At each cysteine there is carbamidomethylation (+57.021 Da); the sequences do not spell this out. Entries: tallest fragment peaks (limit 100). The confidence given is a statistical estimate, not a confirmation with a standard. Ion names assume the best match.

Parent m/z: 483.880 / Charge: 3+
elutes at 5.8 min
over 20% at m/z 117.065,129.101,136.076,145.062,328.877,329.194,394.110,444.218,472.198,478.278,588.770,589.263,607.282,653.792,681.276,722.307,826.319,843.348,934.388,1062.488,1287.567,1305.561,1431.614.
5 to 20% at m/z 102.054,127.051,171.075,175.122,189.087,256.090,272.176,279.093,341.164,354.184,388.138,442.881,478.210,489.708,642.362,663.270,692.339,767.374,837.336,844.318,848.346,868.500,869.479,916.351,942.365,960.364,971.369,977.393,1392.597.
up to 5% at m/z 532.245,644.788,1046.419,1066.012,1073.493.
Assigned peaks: y1 at 175.122, y2 at 272.176, y3 at 329.194, y4 at 444.218, y5 at 607.282, y6 at 722.307, y7 at 837.336, y8 at 934.388, y9 at 1062.488, y10^2 at 588.770, y11 at 1305.561, y12 at 1392.597, b2 at 145.062, b8 at 843.348, y5-18 at 589.263, y11-18 at 1287.567, y11-17^2 at 644.788, b2-18 at 127.051, b3-18 at 256.090, b8-17 at 826.319, a2 at 117.065, prec-17^3 at 478.210, E immonium at 102.054, Y immonium at 136.076
Best candidate: GSENKPDDYDGPR
Posterior probability: 99%
Could also be: none found
Modifications: none; Elemental formula: C59H88N18O25; Calculated mass: 1448.6168 Da; Bonds covered: 12 of 12; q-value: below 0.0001

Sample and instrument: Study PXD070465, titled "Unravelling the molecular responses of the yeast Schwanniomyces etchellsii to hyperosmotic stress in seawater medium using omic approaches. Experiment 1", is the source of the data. The sample: organism: Schwanniomyces etchellsii; strain: CECT 11406; material: yeast cells. Digested with trypsin. Recorded on TripleTOF 6600+.